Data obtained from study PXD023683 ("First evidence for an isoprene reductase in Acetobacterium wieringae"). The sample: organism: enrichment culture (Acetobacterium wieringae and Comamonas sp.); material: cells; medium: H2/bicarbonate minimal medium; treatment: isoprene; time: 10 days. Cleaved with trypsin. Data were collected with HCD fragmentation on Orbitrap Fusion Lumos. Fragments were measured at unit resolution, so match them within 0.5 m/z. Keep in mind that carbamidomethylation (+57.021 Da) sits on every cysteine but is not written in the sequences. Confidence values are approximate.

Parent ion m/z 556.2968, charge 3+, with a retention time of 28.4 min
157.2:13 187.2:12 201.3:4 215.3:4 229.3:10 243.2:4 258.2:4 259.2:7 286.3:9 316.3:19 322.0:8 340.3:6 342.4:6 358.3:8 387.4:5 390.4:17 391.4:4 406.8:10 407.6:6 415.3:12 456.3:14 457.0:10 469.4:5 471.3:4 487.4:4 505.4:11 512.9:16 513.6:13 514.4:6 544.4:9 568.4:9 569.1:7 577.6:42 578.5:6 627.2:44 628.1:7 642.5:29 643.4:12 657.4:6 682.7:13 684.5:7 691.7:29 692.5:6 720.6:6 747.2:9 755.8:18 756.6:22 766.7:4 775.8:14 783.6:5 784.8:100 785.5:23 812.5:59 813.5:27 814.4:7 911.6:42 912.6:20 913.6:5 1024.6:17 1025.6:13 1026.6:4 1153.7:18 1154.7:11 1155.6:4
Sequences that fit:
  VGEEVEIVGIHDSRK (prob. 99%)
PTMs: none
Calculated mass: 1665.8686 Da
Intensity explained: 65%
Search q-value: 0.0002
Peak labels:
y3	390.4
y4	505.4
y5	642.5
y7	812.5
y7^2+	406.8
y8	911.6
y8^2+	456.3
y9	1024.6
y9^2+	512.9
y10	1153.7
y10^2+	577.6
y11^2+	627.2
y12^2+	691.7
y14^2+	784.8
b2	157.2
b4	415.3
b9^2+	457.0
b10^2+	513.6
y4-H2O	487.4
y10-H2O^2+	568.4
y13-H2O^2+	747.2
a3	258.2
b3 or y2-NH3	286.3
y12-H2O^2+ or b13^2+	682.7
y3 isotope	391.4
y7 isotope	813.5
y10 isotope	1154.7